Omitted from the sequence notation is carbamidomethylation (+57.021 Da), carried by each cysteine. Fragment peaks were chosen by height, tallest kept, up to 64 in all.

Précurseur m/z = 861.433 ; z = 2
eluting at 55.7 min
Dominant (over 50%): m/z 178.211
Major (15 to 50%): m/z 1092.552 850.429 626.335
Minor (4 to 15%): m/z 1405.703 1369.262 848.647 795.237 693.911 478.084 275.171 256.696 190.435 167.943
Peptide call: TSQAELELAVEEFGAK
Assignment confidence: good
Modifications: none | Calculated mass: 1720.8519 Da | Matched intensity: 26% | Backbone bonds with an ion: 4 of 15 | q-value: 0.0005 | Protein match: Conserved transmembrane protein (MSMEI_4373, I7G5A6) | Location: 236-251 | Organism: Mycolicibacterium smegmatis | Order not shown by the fragments: T1-Q3, A4-L6, E7-L8, A9-F13, G14-K16
Peak labels:
| m/z | ion |
|---|---|
| 850.429 | y8 |
| 1092.552 | y10 |
| 1405.703 | y13 |
| 275.171 | y3 |

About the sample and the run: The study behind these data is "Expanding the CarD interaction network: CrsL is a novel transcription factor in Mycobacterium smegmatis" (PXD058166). Organism(s): Mycolicibacterium smegmatis. The sample: material: cells; genotype: CarD-FLAG; treatment: anhydrotetracycline induction; dose: 1 ng/mL anhydrotetracycline; time: stationary phase (24 h); medium: Middlebrook 7H9 with 0.2% glycerol and 0.05% Tween 80; extract: anti-FLAG immunoprecipitation eluate. Protease: trypsin. The instrument in this experiment was Orbitrap Fusion Lumos; ions were fragmented by HCD.